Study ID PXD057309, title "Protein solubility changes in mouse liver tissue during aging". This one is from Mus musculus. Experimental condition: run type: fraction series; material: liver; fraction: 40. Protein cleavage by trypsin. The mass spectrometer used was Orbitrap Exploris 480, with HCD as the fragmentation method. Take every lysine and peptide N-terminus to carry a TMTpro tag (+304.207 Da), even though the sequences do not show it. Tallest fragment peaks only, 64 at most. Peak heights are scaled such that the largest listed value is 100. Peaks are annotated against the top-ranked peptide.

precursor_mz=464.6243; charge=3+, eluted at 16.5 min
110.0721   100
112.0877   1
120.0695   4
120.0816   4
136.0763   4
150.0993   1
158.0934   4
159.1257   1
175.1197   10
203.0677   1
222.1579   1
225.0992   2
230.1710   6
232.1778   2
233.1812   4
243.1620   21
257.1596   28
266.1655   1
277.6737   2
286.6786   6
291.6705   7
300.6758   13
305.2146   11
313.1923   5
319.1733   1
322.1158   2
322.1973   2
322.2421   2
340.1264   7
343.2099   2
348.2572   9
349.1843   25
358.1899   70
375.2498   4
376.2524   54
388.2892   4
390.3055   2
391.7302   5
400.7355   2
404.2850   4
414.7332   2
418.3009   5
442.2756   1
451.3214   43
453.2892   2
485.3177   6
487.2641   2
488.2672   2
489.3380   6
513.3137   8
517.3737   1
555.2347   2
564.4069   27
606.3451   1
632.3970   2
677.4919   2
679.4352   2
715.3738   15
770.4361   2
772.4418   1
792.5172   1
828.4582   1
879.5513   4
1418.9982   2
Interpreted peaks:
y1: 451.3214
y2: 564.4069
y3: 679.4352
y4: 792.5172
y5: 879.5513
b1: 376.2524
b2: 513.3137
b2^2+: 257.1596
b3^2+: 300.6758
b5: 828.4582
b5^2+: 414.7332
b3-18^2+: 291.6705
a1: 348.2572
a2: 485.3177
internal HS: 225.0992
immonium H: 110.0721
cleaved tag: 305.2146
Candidate: AHSIDLK
Confidence: confident
Modifications: only the fixed ones; Precursor error: +5.8 ppm; Explained intensity: 55%; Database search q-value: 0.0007; Protein match: Regulator of telomere elongation helicase 1 (Rtel1, Q0VGM9); Species: Mus musculus